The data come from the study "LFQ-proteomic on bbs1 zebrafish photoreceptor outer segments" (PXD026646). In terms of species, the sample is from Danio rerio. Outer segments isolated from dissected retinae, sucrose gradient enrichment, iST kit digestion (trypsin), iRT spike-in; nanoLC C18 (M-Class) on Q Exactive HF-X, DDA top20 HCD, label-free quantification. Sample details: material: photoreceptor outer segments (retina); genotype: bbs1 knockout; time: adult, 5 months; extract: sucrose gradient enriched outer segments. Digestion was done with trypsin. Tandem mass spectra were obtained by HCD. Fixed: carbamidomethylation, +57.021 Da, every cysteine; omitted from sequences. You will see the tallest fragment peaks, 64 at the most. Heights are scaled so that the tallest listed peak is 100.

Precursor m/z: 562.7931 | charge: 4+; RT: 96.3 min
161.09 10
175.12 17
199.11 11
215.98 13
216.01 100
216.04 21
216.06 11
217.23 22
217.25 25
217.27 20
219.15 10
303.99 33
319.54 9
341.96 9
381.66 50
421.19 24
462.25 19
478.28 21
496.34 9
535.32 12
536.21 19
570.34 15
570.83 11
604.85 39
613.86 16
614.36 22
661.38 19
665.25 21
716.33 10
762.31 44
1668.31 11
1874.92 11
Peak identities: y1 at 175.12, y6^2+ at 381.66, y3 at 421.19, b8^2+ at 478.28, y4 at 536.21, b10^2+ at 570.34, b11-H2O^2+ at 604.85, b11^2+ at 613.86, b11^2+ 13C at 614.36, b12-H2O^2+ at 661.38, y5 at 665.25, y6 at 762.31
Likeliest peptide: INLIHLNHIASLFPEDMDR, probability 90%
Molecular formula: C100H158N28O29S
Precursor mass error: -1.7 ppm
Bonds covered: 8 of 18
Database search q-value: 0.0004
Protein: Alpha-1,4 glucan phosphorylase (pygl, Q5RKM9)
Species: Danio rerio
Order not shown by the fragments: I1-H8, I9-A10, L12-F13, M17-D18